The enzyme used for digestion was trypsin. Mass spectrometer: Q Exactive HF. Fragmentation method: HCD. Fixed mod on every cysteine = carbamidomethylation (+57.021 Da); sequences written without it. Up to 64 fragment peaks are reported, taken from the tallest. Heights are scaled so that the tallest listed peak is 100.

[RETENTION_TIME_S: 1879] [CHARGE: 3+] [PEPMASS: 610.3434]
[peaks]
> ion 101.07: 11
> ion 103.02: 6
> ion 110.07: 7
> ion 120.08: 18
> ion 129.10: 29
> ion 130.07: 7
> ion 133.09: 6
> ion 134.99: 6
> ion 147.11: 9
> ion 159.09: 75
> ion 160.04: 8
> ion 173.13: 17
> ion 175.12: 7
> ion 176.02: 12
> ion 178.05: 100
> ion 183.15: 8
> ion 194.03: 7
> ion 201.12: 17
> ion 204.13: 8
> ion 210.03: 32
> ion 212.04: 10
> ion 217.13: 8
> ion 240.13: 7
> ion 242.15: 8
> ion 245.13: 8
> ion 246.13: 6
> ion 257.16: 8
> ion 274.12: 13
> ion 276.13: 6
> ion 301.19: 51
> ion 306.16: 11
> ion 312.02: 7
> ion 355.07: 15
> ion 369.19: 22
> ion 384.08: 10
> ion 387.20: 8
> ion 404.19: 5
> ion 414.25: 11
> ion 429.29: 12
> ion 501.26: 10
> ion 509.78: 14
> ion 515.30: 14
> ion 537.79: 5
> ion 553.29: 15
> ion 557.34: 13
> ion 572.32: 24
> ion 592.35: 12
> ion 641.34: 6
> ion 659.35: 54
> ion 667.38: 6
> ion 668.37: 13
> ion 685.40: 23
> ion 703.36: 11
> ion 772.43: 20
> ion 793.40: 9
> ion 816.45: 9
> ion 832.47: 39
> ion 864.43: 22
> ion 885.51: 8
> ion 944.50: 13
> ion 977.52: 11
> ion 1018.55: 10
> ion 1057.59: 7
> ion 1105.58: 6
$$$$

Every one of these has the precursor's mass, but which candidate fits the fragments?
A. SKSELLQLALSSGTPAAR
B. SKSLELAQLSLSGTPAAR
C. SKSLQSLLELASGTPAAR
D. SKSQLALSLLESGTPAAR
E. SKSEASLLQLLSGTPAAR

E, peptide SKSEASLLQLLSGTPAAR.

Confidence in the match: 99%
Assignments: {"101.07": "imm(Q)", "175.12": "y1", "414.25": "y4", "515.30": "y5", "572.32": "y6", "641.34": "y7-H2O", "659.35": "y7", "703.36": "b7", "772.43": "y8", "816.45": "b8", "885.51": "y9", "944.50": "b9", "1057.59": "b10"}